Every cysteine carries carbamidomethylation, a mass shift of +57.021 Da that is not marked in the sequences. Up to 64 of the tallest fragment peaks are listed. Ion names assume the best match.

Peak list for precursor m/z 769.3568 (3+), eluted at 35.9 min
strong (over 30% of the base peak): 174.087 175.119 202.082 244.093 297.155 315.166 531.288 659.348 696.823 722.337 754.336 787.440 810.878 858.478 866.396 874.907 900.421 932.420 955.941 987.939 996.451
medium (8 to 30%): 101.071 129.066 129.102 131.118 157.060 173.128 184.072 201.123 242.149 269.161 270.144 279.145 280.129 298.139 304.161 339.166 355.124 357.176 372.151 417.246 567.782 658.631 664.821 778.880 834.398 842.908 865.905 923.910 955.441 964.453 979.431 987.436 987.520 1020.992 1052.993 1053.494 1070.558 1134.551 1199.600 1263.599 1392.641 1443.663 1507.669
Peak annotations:
ion	m/z
y15 2+	932.420
b2	202.082
y16-NH3 2+	987.939
b3	315.166
y12 2+	754.336
y15-CH4SO 2+	900.421
a2	174.087
y13 2+	810.878
y5	659.348
b3-H2O	297.155
y14-NH3 2+	866.396
y7	858.478
internal QD	244.093
y16 2+	996.451
y1	175.119
y6	787.440
y4	531.288
y11 2+	696.823
y14 2+	874.907
y12-CH4SO 2+	722.337
y13-CH4SO 2+	778.880
internal SL-CO	173.128
y17 2+ isotope	1053.494
imm(Q)	101.071
y16-CH4SO 2+	964.453
internal LQ	242.149
y12	1507.669
b3-NH3	298.139
y8	987.520
b2-H2O	184.072
y9-CH4SO	1070.558
y17 2+	1052.993
y12-CH4SO	1443.663
y9	1134.551
y10-CH4SO	1199.600
y11-CH4SO 2+	664.821
internal LQD	357.176
y14-CH4SO 2+	842.908
y15-NH3 2+	923.910
y11	1392.641
y2	304.161
y10	1263.599
internal QDQ	372.151
y3	417.246
y16-H2O 2+	987.436
y14-H2O 2+	865.905
y9 2+	567.782
internal SL	201.123
y17-CH4SO 2+	1020.992
Ranking:
* NSLQDQLDEEM[+15.9949]EAKQNLER (secure)
Elemental formula: C92H152N28O39S
Monoisotopic mass: 2305.0492 Da
Matched intensity: 84%
Backbone bonds with an ion: 17 of 18
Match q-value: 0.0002
From protein: Myosin-11 (MYH11, P35749)
Residues: 1346-1364
Neutral mass: 2305.049 Da

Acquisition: The biological material was derived from Homo sapiens. Sample conditions: material: right atrium biopsy; clinical group: mitral valve regurgitation; fraction: 1. Protein cleavage by trypsin. MS2 spectra: HCD, acquired on Q Exactive.